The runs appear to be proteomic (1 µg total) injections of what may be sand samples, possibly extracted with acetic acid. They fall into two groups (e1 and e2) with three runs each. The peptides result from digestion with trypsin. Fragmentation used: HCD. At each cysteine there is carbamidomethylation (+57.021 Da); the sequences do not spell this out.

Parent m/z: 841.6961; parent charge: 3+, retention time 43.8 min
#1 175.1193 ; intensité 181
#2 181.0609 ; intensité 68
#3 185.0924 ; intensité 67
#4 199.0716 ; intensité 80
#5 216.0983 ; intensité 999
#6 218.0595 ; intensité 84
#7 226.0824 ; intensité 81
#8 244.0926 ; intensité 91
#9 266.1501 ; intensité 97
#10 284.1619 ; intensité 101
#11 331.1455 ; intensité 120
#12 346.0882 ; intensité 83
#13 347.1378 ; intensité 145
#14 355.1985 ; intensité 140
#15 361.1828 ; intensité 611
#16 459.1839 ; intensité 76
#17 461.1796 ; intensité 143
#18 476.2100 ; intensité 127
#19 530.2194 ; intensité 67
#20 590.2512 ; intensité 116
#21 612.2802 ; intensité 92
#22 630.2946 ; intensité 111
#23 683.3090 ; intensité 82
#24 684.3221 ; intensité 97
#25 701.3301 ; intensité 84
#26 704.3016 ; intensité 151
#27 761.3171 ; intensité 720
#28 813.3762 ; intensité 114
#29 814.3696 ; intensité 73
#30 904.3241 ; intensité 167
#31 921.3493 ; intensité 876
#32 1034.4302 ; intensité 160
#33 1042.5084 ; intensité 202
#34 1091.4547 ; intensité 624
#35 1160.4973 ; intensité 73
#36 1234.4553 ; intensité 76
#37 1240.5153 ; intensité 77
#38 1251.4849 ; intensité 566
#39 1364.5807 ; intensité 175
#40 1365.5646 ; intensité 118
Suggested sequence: TNMPSVASQN[+0.9840]QLCGLCGNNDGER 0.55 / TNMPSVASQ[+0.9840]NQLCGLCGNNDGER 0.20 / TNMPSVASQNQ[+0.9840]LCGLCGNNDGER 0.15 / TNMPSVASQNQLCGLCGNNDGER picked at isotope +1 0.10
Neutral mass: 2522.066 Da
Identified fragments, assuming the first: 175.1193: y1 | 361.1828: y3 | 476.2100: y4 | 590.2512: y5 | 704.3016: y6 | 761.3171: y7 | 921.3493: y8 | 461.1796: y8^2 | 1034.4302: y9 | 1091.4547: y10 | 1251.4849: y11 | 1364.5807: y12 | 216.0983: b2 | 347.1378: b3 | 630.2946: b6 | 701.3301: b7 | 459.1839: y4-17 | 904.3241: y8-17 | 1234.4553: y11-17 | 199.0716: b2-17 | 612.2802: b6-18 | 185.0924: internal PS | 218.0595: internal CG | 244.0926: internal QN[+0.9840] | 266.1501: internal PSV-18 | 284.1619: internal PSV | 331.1455: internal LCG | 355.1985: internal PSVA